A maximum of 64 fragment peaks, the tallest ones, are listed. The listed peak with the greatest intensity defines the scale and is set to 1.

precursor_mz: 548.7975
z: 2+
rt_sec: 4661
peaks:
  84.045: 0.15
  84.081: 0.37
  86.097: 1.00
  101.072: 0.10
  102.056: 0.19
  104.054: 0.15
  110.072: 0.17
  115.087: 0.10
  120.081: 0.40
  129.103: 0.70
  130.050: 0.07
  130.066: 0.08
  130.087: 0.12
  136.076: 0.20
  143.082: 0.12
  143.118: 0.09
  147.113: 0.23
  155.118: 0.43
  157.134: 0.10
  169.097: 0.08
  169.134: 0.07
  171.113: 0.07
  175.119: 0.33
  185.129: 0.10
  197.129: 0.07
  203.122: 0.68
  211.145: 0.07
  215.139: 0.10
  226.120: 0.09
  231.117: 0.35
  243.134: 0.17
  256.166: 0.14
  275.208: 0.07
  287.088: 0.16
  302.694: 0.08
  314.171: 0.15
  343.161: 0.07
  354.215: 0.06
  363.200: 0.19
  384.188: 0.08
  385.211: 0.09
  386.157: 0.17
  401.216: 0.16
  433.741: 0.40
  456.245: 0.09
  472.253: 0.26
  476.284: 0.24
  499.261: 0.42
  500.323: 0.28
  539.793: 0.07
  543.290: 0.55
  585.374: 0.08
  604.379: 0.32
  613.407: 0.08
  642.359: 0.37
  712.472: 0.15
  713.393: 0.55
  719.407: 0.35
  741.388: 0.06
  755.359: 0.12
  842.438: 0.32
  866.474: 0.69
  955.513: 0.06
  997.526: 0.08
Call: VMFDKITSR (confident, 99%)
Formula: C48H81N13O14S; Mass error: +5.3 ppm; Matched intensity: 45%; From protein: Ribonucleoside-diphosphate reductase large subunit (Rrm1, P07742); Organism: Mus musculus; Measured neutral mass: 1095.580 Da; Residues whose order the peaks leave open: T7-S8
Annotation: 84.081 = immonium K-NH3, 86.097 = immonium L/I, 104.054 = immonium M, 120.081 = immonium F, 175.119 = y1, 197.129 = int(IT-H2O), 203.122 = a2, 215.139 = int(IT), 231.117 = b2, 302.694 = y5²⁺, 363.200 = y3, 433.741 = y7²⁺, 476.284 = y4, 499.261 = y8²⁺, 539.793 = precursor-H2O²⁺, 604.379 = y5, 719.407 = y6, 866.474 = y7

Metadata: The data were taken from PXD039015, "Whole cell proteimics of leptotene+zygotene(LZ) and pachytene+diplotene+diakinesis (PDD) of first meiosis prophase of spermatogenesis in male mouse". Sample source (organism): Mus musculus. Proteins were proteolysed with trypsin. Acquired on Q Exactive Plus with HCD.